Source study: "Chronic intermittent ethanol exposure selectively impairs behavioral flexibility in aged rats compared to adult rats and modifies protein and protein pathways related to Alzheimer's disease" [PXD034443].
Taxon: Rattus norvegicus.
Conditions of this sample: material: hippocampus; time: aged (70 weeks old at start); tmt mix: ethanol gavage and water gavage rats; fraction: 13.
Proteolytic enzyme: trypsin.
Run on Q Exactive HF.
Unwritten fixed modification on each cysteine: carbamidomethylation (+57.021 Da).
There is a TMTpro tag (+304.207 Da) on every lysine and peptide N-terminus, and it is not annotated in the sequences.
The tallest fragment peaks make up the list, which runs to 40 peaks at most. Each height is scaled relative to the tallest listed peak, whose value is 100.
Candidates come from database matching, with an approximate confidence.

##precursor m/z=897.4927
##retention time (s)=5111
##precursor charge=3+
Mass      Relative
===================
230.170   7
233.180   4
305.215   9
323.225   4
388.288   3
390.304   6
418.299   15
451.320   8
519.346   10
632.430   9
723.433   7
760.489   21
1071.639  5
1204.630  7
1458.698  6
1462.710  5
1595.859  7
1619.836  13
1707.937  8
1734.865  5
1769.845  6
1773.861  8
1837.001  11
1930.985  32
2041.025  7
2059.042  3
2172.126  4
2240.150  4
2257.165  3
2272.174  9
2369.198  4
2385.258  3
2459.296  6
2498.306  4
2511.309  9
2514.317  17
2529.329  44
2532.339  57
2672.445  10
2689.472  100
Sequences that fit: no reliable match